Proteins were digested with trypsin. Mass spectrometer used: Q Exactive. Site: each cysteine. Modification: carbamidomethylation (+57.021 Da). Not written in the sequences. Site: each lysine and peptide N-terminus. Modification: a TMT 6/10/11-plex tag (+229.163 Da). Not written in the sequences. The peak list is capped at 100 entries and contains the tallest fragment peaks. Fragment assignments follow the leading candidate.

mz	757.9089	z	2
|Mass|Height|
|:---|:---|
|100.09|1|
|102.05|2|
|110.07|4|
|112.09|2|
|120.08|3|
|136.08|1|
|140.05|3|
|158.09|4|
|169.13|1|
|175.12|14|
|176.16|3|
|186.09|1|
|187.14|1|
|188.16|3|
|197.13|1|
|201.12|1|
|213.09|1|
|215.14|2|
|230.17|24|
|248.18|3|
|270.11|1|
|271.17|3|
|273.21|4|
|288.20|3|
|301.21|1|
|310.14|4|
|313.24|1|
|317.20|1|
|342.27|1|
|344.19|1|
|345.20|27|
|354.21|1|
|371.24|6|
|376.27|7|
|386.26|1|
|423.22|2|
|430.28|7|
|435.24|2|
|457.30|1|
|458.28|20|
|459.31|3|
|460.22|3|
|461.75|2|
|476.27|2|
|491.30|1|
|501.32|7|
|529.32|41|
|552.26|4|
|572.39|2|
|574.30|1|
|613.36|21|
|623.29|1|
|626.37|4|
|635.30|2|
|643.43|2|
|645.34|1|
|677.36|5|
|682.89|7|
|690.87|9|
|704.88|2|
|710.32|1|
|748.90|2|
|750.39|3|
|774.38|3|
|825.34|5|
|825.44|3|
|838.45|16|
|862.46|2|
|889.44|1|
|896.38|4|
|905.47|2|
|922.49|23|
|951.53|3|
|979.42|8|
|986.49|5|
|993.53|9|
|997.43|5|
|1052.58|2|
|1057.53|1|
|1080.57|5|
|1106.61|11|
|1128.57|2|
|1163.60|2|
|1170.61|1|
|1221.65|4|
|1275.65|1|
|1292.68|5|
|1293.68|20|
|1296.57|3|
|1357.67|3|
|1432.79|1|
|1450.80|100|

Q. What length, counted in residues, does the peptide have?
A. Its length is 11 residues.

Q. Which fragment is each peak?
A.
| m/z | ion |
|---|---|
| 102.05 | imm(E) |
| 112.09 | imm(R-17) |
| 158.09 | y1-17 |
| 175.12 | y1 |
| 230.17 | cleaved tag |
| 271.17 | y2-17 |
| 288.20 | y2 |
| 310.14 | int(PPD) |
| 317.20 | a1 |
| 345.20 | b1 |
| 371.24 | y3-64 |
| 423.22 | int(PPDL) |
| 430.28 | a2 |
| 435.24 | y3 |
| 458.28 | b2 |
| 501.32 | a3 |
| 529.32 | b3 |
| 552.26 | int(PPDLE) |
| 613.36 | y5-64 |
| 626.37 | b4 |
| 677.36 | y5 |
| 748.90 | prec-18^2 |
| 774.38 | y6-18 |
| 825.44 | y7-64 |
| 838.45 | b6 |
| 889.44 | y7 |
| 922.49 | y8-64 |
| 951.53 | b7 |
| 986.49 | y8 |
| 993.53 | y9-64 |
| 1052.58 | a8 |
| 1057.53 | y9 |
| 1080.57 | b8 |
| 1106.61 | y10-64 |
| 1163.60 | b9-64 |
| 1170.61 | y10 |

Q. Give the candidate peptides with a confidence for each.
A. DLAPPDLEM[Oxidation]LR
Confidence in the match: very high, 99%
Also possible: none

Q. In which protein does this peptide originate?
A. Ku70/Ku80 N-terminal alpha/beta domain-containing protein (NEMVEDRAFT_v1g212595, A7SI23), residues 80 to 90.

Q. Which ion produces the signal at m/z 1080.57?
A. m/z 1080.57, ion b8, the first 8 residues (DLAPPDLE), charge 1+.

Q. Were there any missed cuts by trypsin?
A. No missed sites.